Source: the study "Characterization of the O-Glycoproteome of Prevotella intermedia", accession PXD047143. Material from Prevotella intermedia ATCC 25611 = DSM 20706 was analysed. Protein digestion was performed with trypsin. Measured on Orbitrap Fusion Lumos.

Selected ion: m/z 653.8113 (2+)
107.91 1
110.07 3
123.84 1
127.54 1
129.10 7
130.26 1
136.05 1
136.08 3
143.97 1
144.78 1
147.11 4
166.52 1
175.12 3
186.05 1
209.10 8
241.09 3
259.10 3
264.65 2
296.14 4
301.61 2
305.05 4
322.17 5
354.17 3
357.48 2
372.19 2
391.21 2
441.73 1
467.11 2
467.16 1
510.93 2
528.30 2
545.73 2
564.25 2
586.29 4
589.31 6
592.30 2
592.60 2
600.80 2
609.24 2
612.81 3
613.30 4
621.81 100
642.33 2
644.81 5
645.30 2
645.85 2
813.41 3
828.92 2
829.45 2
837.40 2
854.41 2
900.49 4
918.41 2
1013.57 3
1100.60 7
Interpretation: GNSLIDDM(+15.99)NRR [90%]
Modified residues: oxidation on M8
Formula: C50H87N19O20S
Precursor mass error: -1.1 ppm
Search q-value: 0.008
Neutral mass: 1305.608 Da
Order taken from the database: G1-S3, I5-D6, M8-R10
Peak labels: {"175.12": "y1", "241.09": "b3-H2O", "259.10": "b3", "322.17": "y5-CH4SO++", "354.17": "y5++", "372.19": "b4", "528.30": "y4-CH4SO", "592.30": "y4", "621.81": "precursor-CH4SO++", "644.81": "precursor-H2O++", "645.30": "precursor-NH3++", "918.41": "y7-NH3"}